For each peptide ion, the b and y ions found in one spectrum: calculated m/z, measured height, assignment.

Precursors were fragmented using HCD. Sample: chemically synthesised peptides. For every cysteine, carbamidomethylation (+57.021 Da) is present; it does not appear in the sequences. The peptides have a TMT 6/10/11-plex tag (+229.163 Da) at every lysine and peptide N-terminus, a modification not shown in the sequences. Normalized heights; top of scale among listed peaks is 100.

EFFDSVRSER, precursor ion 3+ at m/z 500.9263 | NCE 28
mz 175.119 intens 14.0 y1
mz 323.685 intens 2.0 y5++
mz 359.213 intens 4.0 b1
mz 367.201 intens 100.0 y6++
mz 391.194 intens 4.0 y3
mz 506.281 intens 8.0 b2
mz 555.793 intens 1.0 b7++
mz 571.783 intens 3.0 y9++
mz 653.350 intens 3.0 b3
mz 663.830 intens 6.0 b9++
mz 768.377 intens 18.0 b4
mz 855.409 intens 2.0 b5

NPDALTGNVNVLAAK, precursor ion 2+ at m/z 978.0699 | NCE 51
mz 344.213 intens 91.0 b1
mz 376.276 intens 21.0 y1
mz 441.266 intens 12.0 b2
mz 447.313 intens 14.0 y2
mz 518.350 intens 10.0 y3
mz 556.293 intens 100.0 b3
mz 627.330 intens 39.0 b4
mz 631.434 intens 4.0 y4
mz 730.502 intens 1.0 y5
mz 740.414 intens 15.0 b5
mz 841.462 intens 3.0 b6
mz 898.483 intens 4.0 b7
mz 1012.526 intens 5.0 b8

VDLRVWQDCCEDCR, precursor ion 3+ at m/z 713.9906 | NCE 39
mz 175.119 intens 18.0 y1
mz 329.239 intens 9.0 b1
mz 335.150 intens 100.0 y2
mz 357.229 intens 9.0 b4++
mz 406.763 intens 1.0 b5++
mz 444.266 intens 51.0 b2
mz 450.177 intens 6.0 y3
mz 499.803 intens 4.0 b6++
mz 557.350 intens 6.0 b3
mz 563.832 intens 5.0 b7++
mz 579.219 intens 3.0 y4
mz 621.346 intens 33.0 b8++
mz 701.361 intens 4.0 b9++
mz 739.250 intens 5.0 y5
mz 781.376 intens 3.0 b10++
mz 845.898 intens 2.0 b11++
mz 848.853 intens 21.0 y12++
mz 899.280 intens 15.0 y6
mz 903.411 intens 13.0 b12++
mz 1014.307 intens 5.0 y7
mz 1142.366 intens 4.0 y8

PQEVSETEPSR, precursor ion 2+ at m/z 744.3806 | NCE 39
mz 175.119 intens 37.0 y1
mz 262.151 intens 2.0 y2
mz 327.223 intens 2.0 b1
mz 359.204 intens 100.0 y3
mz 455.282 intens 16.0 b2
mz 488.246 intens 5.0 y4
mz 584.324 intens 37.0 b3
mz 589.294 intens 30.0 y5
mz 683.393 intens 26.0 b4
mz 718.337 intens 3.0 y6
mz 770.425 intens 14.0 b5
mz 805.369 intens 13.0 y7
mz 899.467 intens 21.0 b6
mz 904.437 intens 15.0 y8
mz 1000.515 intens 14.0 b7
mz 1033.480 intens 7.0 y9
mz 1129.557 intens 29.0 b8
mz 1161.538 intens 5.0 y10